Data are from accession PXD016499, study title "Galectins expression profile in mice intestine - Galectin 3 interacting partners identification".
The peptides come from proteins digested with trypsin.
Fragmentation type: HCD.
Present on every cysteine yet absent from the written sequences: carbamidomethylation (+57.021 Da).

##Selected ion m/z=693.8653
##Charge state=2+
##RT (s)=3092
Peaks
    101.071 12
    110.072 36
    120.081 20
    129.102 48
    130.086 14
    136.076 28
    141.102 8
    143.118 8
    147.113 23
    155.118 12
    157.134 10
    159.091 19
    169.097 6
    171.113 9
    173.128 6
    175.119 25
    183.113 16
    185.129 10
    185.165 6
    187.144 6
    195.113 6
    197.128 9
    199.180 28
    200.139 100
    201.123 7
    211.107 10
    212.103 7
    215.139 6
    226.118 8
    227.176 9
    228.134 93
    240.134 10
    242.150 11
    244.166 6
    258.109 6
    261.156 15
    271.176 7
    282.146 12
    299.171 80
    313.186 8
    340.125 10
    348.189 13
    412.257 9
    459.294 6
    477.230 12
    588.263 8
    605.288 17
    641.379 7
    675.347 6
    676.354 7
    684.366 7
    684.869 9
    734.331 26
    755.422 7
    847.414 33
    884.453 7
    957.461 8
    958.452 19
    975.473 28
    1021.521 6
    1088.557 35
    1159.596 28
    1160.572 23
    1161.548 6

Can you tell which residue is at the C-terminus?
That is lysine (K).

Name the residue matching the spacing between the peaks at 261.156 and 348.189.
The gap comes to 87.033. The residue that fits is serine (S), residue mass 87.032.

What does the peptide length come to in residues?
The peptide has 12 residues.

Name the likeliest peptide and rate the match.
1) NLALQLEQESNK (99%)

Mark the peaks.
{"y1": 147.113, "y2": 261.156, "y3": 348.189, "y4": 477.230, "y5": 605.288, "y6": 734.331, "y7": 847.414, "y8": 975.473, "y9": 1088.557, "y10": 1159.596, "b2": 228.134, "b3": 299.171, "b4": 412.257, "y1-18": 129.102, "y1-17": 130.086, "y5-17": 588.263, "y8-18": 957.461, "y8-17": 958.452, "b2-17": 211.107, "b3-17": 282.146, "b9-18": 1021.521, "a2": 200.139, "a3": 271.176, "internal-LA-28": 157.134, "internal-LA": 185.129, "internal-LQ": 242.150, "internal-EQ": 258.109, "internal-ALQ": 313.186, "Imm-Q": 101.071}

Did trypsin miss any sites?
None.

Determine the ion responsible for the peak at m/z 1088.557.
That's y9 at m/z 1088.557, in other words the last 9 residues (LQLEQESNK), charge 1+.

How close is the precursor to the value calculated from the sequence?
The theoretical m/z is 693.8648, which gives an error of +0.7 ppm.